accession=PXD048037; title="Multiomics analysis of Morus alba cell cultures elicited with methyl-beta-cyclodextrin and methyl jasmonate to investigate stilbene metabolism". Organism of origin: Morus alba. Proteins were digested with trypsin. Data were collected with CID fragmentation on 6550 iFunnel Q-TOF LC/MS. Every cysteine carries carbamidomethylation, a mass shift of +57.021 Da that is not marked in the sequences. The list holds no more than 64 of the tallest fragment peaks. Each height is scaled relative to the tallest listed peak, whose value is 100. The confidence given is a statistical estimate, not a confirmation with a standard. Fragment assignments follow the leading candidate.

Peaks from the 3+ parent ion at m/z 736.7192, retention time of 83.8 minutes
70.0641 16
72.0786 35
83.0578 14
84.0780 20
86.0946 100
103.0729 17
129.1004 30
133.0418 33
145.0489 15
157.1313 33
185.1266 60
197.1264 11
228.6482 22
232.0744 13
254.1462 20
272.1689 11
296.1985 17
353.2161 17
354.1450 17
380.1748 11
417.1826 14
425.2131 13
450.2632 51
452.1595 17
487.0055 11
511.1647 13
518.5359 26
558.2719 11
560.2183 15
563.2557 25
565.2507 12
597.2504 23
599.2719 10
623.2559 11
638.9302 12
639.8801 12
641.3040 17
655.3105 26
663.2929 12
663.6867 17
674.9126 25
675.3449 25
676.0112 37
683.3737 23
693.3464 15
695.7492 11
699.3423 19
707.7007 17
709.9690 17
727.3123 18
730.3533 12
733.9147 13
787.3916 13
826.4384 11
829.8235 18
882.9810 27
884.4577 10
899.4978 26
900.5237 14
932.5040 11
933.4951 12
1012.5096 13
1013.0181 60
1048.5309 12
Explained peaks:
450.2632 → y9++
683.3737 → y13++
882.9810 → y16++
932.5040 → y17++
1012.5096 → y18++
675.3449 → y18+++
185.1266 → b2
558.2719 → b5
655.3105 → b11++
727.3123 → b6-NH3
157.1313 → a2
296.1985 → int PVV
70.0641 → immonium P
72.0786 → immonium V
86.0946 → immonium L/I
133.0418 → immonium C(cam)
Putative IDs:
#1 LACVNWVSHLEPVVAEGLSK - 90%
Calculated monoisotopic mass: 2207.1409 Da; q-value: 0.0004; Precursor neutral mass: 2207.136 Da; Stretches of unproven order: L1-A2, W6-V7, S8-E11, P12-K20